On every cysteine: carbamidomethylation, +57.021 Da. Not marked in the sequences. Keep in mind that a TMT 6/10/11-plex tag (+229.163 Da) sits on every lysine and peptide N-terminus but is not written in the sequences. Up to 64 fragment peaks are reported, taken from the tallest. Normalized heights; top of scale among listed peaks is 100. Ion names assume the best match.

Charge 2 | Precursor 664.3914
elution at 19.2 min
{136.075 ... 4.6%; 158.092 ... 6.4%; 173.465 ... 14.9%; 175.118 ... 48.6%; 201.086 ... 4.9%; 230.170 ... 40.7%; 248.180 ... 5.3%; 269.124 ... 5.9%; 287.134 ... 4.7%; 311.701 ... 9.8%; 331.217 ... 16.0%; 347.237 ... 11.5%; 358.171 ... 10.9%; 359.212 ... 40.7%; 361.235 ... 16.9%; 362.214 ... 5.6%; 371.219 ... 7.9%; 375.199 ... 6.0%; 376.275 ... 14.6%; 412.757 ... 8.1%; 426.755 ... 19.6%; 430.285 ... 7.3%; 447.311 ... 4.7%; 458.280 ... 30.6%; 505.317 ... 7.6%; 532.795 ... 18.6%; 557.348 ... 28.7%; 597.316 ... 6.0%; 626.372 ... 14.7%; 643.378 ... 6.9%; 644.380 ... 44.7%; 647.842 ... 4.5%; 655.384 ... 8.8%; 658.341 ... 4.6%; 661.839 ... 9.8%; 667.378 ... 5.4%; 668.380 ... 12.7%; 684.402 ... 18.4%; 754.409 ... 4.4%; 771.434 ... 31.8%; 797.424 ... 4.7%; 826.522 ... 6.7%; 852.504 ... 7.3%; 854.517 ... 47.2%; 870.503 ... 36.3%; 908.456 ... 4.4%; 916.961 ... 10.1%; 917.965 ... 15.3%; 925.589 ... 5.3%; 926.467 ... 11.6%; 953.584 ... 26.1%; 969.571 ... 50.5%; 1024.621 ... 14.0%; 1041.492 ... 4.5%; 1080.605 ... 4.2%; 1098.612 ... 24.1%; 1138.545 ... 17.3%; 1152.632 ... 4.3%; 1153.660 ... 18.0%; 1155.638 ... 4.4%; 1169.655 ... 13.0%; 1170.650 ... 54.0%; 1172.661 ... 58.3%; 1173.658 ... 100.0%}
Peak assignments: y1-NH3 (158.092), y1 (175.118), int. AE (201.086), intact tag (230.170), y2-NH3 (287.134), a1 (331.217), y3-NH3 (358.171), b1 (359.212), y3 (375.199), a2 (430.285), b2 (458.280), b3 (557.348), b4-H2O (626.372), b4 (644.380), p-H2O^2 (655.384), y6-NH3 (667.378), y6 (684.402), y7-NH3 (754.409), y7 (771.434), a6 (826.522), b6 (854.517), y8 (870.503), a7 (925.589), b7 (953.584), y9 (969.571), b8 (1024.621), b9 (1153.660)
Best hit: EVVSPLVAER, high
PTMs: only the fixed ones
Chemical formula: C56[13C]4H103N14[15N]O18
Calculated mass: 1326.7710 Da
Mass error: -2.1 ppm
Intensity explained: 52%
Stretches of unproven order: P5-L6

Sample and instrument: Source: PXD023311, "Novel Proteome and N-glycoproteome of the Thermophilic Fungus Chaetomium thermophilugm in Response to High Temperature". Species sampled: Thermochaetoides thermophila. Sample conditions: strain: CGMCC 3.17990; material: mycelium; medium: CCM medium; time: 3 days growth; temperature: 30, 50 and 55 °C mixed in one TMT set; fraction: 13. The proteins were cleaved with trypsin. Setup: Q Exactive Plus, HCD.